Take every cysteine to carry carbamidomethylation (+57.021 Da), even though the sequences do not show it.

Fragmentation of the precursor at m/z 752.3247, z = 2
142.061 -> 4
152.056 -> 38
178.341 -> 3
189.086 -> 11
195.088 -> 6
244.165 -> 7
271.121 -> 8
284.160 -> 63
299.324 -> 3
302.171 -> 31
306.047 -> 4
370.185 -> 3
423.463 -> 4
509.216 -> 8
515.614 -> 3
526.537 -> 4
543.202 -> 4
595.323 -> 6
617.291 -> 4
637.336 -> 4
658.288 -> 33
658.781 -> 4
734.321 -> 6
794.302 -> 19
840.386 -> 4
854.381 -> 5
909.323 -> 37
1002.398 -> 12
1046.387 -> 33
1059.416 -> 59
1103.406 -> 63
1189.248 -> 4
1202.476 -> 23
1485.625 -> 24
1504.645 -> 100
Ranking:
1. TSSPPSFMSYEDR - 60%
Observed mass: 1502.635 Da
Peak identities: [(658.29, "y11 2+"), (189.09, "b2")]

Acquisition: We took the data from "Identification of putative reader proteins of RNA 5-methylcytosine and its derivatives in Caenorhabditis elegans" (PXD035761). The biological source of the sample is Caenorhabditis elegans. The sample: material: whole worm lysate, RNA bait pulldown; time: gravid adult; medium: NGM plates with E. coli HB101. Proteins were cut into peptides with trypsin. MS used: Q Exactive. Note that fragments of known charge are reported as if singly charged.